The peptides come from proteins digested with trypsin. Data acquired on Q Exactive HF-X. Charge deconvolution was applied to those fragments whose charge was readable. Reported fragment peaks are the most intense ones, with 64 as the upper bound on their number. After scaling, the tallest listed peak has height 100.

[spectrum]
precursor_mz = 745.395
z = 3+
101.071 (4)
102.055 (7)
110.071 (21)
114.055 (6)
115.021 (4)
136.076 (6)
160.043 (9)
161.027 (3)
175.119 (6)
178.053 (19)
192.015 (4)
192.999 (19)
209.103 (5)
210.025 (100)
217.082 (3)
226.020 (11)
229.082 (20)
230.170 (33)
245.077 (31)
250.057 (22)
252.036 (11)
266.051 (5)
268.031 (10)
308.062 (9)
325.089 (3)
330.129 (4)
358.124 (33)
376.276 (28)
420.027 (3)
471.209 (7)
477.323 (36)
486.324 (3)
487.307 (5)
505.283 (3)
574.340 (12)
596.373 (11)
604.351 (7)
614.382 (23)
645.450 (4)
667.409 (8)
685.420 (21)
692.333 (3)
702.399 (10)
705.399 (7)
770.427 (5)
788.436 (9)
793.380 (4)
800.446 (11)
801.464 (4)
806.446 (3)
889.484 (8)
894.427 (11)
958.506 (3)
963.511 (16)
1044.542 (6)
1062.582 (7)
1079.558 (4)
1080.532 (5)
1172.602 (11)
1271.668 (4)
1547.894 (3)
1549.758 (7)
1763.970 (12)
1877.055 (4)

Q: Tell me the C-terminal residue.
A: The residue is lysine (K).

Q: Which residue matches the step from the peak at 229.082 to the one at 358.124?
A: The step is 129.042; glutamate (E) has residue mass 129.043 and matches it.

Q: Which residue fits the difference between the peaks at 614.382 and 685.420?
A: The gap equals 71.038 and corresponds to alanine (A), which has a residue mass of 71.037.

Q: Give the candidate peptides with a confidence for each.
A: (ac)-ADELSEK(tmt)QVYDAHTK(tmt) (0.99)

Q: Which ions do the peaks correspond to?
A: 101.071 (immonium Q), 102.055 (immonium E), 110.071 (immonium H), 114.055 (b1), 136.076 (immonium Y), 209.103 (internal-AH), 217.082 (internal-SE), 229.082 (b2), 230.170 (cleaved tag), 245.077 (internal-DE), 330.129 (a3), 358.124 (b3), 376.276 (y1), 471.209 (b4), 477.323 (y2), 486.324 (internal-K(tmt)Q), 487.307 (internal-EK(tmt)), 574.340 (internal-SEK(tmt)), 596.373 (y3-H2O), 614.382 (y3), 667.409 (y4-H2O), 685.420 (y4), 702.399 (internal-SEK(tmt)Q), 800.446 (y5), 963.511 (y6), 1044.542 (b7), 1062.582 (y7), 1172.602 (b8), 1271.668 (b9), 1547.894 (y9), 1549.758 (b11), 1763.970 (y11), 1877.055 (y12)

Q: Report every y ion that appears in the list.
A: y1, y2, y3, y4, y5, y6, y7, y9, y11 and y12.

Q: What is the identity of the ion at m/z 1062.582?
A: m/z 1062.582 is identified as y7, representing the last 7 residues (VYDAHTK), charge 1+.